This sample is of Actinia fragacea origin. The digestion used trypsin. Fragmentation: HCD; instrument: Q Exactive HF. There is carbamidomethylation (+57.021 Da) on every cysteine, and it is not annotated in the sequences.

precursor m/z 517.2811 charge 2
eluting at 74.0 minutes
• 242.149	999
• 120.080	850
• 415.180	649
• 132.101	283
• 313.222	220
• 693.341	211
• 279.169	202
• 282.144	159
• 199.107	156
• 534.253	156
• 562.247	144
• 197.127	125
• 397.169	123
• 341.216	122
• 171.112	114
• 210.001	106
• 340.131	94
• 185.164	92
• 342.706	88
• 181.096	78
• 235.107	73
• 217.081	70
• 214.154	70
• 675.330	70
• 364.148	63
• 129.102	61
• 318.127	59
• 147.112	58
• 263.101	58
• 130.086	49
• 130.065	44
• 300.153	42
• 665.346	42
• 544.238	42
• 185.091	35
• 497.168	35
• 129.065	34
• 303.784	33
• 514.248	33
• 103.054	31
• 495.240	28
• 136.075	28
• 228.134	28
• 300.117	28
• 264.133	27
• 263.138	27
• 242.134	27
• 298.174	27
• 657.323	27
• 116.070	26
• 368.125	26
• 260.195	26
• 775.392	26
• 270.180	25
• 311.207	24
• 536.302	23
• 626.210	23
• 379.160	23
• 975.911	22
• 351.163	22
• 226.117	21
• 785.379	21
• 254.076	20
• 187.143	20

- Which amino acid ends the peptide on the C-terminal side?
  Leucine or isoleucine, symbol L/I.

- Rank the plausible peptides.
  * AGLVPTTDFL (confidence 99%)

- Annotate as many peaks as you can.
  132.10 y1, 279.17 y2, 495.24 y4, 693.34 y6, 129.07 b2, 242.15 b3, 341.22 b4, 675.33 y6-H2O, 214.15 a3, 313.22 a4, 171.11 GL internal, 181.10 PT-H2O internal, 197.13 VP internal, 199.11 PT internal, 217.08 TD internal, 235.11 DF-CO internal, 263.10 DF internal, 270.18 GLV internal, 282.14 PTT-H2O internal, 298.17 VPT internal, 300.12 TTD-H2O internal, 300.15 PTT internal, 318.13 TTD internal, 364.15 TDF internal, 415.18 PTTD internal, 562.25 PTTDF internal, 120.08 immonium F

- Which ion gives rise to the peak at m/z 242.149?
  m/z 242.149 corresponds to b3, i.e. the first 3 residues (AGL), charge 1+.

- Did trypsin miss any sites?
  Zero missed sites.